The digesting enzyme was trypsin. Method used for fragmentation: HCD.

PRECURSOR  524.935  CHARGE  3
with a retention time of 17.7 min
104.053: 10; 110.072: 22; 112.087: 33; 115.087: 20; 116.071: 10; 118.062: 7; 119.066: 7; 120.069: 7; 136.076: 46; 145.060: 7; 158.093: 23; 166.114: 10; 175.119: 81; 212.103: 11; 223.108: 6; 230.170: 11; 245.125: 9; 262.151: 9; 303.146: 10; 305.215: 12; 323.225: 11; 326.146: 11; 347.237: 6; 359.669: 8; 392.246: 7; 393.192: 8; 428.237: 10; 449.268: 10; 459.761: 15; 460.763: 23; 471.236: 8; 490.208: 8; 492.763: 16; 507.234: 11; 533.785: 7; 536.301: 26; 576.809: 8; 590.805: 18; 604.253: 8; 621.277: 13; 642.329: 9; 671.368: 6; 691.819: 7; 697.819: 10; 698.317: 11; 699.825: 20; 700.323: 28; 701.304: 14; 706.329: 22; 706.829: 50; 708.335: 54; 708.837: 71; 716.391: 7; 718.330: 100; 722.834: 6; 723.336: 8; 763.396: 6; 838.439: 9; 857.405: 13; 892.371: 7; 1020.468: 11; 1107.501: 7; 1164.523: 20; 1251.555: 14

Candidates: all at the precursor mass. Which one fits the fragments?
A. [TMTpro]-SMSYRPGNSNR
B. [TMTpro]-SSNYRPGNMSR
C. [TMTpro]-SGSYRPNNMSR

Option C: [TMTpro]-SGSYRPNNMSR. Looking at matched b and y ions, we get 2 for A, 7 for B and 13 for C.

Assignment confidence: 99%
Fragment annotation:
718.330 y6
175.119 y1
136.076 Y immonium
112.087 R-NH3 immonium
700.323 y6-H2O
536.301 b3
158.093 y1-NH3
1164.523 y10-NH3
590.805 b8 2+
701.304 y6-NH3
857.405 y7-NH3
621.277 y5
305.215 whole tag
507.234 y4
1020.468 y8-NH3
212.103 internal PN
326.146 internal PNN
104.053 M immonium
449.268 b2
428.237 b5 2+
262.151 y2
245.125 y2-NH3
838.439 b5-NH3
604.253 y5-NH3
359.669 y6 2+
393.192 y3
490.208 y4-NH3
1107.501 y9-NH3
533.785 b7 2+
392.246 b1
145.060 internal GS